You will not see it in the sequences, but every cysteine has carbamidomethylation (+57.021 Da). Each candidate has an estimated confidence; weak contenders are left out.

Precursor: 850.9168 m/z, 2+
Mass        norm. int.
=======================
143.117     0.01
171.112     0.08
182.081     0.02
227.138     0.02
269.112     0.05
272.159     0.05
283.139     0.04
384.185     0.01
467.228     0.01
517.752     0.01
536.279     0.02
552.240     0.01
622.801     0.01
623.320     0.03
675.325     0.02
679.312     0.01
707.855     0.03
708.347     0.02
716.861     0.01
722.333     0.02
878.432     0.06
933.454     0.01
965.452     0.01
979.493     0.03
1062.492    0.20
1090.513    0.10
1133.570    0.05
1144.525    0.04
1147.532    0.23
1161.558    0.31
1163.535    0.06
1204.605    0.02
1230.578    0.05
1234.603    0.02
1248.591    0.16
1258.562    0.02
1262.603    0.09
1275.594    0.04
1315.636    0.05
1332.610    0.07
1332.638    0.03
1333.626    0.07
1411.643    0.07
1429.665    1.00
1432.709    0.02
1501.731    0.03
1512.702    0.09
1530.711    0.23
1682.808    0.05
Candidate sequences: {"VATPGQGPDRPQEVSY": 0.99}
Elemental formula: C73H113N21O26; Mass error: +1.5 ppm; Explained intensity: 66%; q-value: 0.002; Measured neutral mass: 1699.819 Da
Peaks accounted for:
| m/z | ion |
|---|---|
| 1429.665 | y13 |
| 1530.711 | y14 |
| 1147.532 | y10 |
| 1090.513 | y9 |
| 1512.702 | y14-H2O |
| 171.112 | b2 |
| 1411.643 | y13-H2O |
| 1332.610 | y12 |
| 878.432 | y7 |
| 269.112 | y2 |
| 272.159 | b3 |
| 1315.636 | b13-H2O |
| 283.139 | PGQ internal |
| 1275.594 | y11 |
| 979.493 | b10 |
| 1501.731 | b15-H2O |
| 707.855 | b14-H2O^2 |
| 1432.709 | b14 |
| 722.333 | y6 |
| 708.347 | b14-NH3^2 |
| 182.081 | y1 |
| 1258.562 | y11-NH3 |
| 1204.605 | b12 |
| 536.279 | b6-H2O |
| 143.117 | a2 |
| 552.240 | PGQGPD internal |
| 716.861 | b14^2 |
| 384.185 | TPGQ internal |

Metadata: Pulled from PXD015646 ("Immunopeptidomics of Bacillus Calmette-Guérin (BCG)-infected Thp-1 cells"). Experimental condition: organism: Homo sapiens infected with Mycobacterium bovis BCG; strain: THP-1; material: macrophage-like cells (PMA-differentiated); treatment: infection with BCG-GFP; extract: HLA class I-bound peptides (W6/32 immunoprecipitation); fraction: pooled odd HPLC fractions. Protease digestion: not performed. The spectra were recorded on Orbitrap Fusion Lumos.